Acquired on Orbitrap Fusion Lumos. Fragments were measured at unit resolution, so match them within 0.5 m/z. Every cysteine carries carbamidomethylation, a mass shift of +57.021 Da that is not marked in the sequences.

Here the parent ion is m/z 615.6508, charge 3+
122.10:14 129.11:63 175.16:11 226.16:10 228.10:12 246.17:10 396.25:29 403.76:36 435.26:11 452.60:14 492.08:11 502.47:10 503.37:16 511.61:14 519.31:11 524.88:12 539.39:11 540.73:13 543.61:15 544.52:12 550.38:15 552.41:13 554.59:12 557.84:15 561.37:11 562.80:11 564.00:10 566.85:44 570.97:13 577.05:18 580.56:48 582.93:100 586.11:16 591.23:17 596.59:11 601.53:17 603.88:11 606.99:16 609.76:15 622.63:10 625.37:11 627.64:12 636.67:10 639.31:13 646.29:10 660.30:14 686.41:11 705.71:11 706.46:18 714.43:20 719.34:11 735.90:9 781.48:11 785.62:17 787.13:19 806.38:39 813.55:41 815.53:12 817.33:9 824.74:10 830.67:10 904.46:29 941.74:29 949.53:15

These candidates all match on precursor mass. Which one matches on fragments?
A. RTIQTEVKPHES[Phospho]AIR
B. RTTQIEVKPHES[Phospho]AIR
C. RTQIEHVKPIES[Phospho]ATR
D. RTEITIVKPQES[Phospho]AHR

D

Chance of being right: 0.98
Ion assignments: 129.11 -> a1, 175.16 -> y1, 403.76 -> y7-H3PO4²⁺, 550.38 -> y4, 582.93 -> p-H3PO4³⁺, 601.53 -> b5, 714.43 -> b6, 787.13 -> b14-H3PO4²⁺, 813.55 -> b7, 904.46 -> y7, 941.74 -> b8